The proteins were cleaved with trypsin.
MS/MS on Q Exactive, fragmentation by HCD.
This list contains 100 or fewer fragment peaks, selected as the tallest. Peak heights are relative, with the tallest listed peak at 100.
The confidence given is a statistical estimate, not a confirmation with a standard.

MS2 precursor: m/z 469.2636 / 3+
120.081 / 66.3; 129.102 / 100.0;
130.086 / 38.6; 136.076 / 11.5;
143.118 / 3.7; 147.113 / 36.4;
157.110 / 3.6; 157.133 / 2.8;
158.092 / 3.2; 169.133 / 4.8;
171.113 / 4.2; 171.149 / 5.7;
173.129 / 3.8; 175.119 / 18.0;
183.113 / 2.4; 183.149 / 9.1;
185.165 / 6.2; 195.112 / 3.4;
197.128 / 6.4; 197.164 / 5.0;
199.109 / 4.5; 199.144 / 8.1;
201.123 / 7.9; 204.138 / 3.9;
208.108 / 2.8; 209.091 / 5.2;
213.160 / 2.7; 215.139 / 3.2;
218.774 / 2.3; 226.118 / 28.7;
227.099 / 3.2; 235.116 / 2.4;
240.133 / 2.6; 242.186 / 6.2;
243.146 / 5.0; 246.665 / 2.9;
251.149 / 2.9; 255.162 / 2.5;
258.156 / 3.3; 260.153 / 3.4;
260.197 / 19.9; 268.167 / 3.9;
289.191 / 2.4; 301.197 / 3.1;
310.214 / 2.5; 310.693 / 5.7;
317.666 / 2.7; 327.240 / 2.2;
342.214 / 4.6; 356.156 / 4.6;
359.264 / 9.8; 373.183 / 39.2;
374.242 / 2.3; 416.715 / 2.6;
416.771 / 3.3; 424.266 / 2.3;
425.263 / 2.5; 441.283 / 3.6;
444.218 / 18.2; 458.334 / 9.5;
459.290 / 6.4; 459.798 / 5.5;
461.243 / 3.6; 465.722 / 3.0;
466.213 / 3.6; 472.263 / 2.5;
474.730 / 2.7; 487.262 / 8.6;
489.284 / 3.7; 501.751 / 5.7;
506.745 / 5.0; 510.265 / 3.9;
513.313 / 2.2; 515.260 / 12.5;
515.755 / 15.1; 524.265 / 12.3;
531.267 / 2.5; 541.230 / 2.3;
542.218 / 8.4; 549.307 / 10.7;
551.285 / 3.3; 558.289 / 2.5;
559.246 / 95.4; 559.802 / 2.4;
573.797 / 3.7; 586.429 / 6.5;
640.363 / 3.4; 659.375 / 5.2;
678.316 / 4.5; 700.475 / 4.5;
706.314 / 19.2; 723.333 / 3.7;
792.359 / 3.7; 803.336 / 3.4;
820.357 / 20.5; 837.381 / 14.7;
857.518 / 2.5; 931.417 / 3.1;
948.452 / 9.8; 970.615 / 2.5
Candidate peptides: {"RTDADFNKVVLK": "99%"}
Modified residues: none
Formula: C62H104N18O19
Monoisotopic mass: 1404.7725 Da
Assignments:
y1-H2O 129.102
b5 559.246
Imm-F 120.081
b3 373.183
y1-NH3 130.086
y1 147.113
b7 820.357
y2 260.197
b6 706.314
b4 444.218
b9-NH3(2+) 515.755
b9-H2O(2+) 515.260
b9(2+) 524.265
y3 359.264
b8 948.452
y4 458.334
b5-NH3 542.218
internal VV 199.144
y5 586.429
y2-H2O 242.186
internal VL-CO 185.165
internal VV-CO 171.149
internal NK 243.146
internal NKV 342.214
b3-NH3 356.156
y6 700.475
a6 678.316
b10(2+) 573.797
a7 792.359
internal FNKV 489.284
b8-NH3(2+) 466.213
internal NKVV 441.283
b7-NH3 803.336
b2 258.156
b8-NH3 931.417
b8-H2O(2+) 465.722
b8(2+) 474.730
internal VL 213.160
b5-H2O 541.230
internal KVV 327.240